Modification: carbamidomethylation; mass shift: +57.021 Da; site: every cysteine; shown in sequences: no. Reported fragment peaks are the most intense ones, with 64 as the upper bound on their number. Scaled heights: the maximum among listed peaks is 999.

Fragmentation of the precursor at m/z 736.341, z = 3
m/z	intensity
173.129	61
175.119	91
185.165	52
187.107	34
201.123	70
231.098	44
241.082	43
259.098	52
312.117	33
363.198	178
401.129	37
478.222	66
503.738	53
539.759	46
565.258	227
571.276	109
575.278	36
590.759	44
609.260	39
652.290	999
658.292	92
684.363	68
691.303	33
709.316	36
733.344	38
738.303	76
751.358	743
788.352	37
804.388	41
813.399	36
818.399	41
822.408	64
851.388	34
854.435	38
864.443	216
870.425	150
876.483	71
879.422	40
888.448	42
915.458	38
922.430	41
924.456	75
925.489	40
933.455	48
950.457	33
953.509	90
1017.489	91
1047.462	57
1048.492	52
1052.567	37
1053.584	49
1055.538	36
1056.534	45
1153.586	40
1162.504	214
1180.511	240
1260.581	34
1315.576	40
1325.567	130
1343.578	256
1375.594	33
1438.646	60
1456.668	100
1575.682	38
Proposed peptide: Q[Deamidated]EALEHLGADDYLVSSDTDK
How sure: 90%
Modifications: deamidation on Q1 | Formula: C93H143N23O39 | Intensity explained: 58% | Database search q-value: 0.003 | Measured neutral mass: 2206.001 Da
Peaks accounted for:
| m/z | ion |
|---|---|
| 652.290 | y6 |
| 751.358 | y7 |
| 1343.578 | b12 |
| 1180.511 | b11 |
| 864.443 | y8 |
| 1162.504 | b11-H2O |
| 1325.567 | b12-H2O |
| 1456.668 | b13 |
| 478.222 | y4 |
| 822.408 | b7 |
| 1438.646 | b13-H2O |
| 1047.462 | b10-H2O |
| 590.759 | b11(2+) |
| 231.098 | a2 |
| 241.082 | b2-H2O |
| 804.388 | b7-H2O |
| 879.422 | b8 |
| 733.344 | y7-H2O |
| 709.316 | b6 |
| 187.107 | int VS |
| 691.303 | b6-H2O |
| 312.117 | b3-H2O |
| 950.457 | b9 |

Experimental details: Proteins were cut into peptides with trypsin. MS used: Q Exactive HF.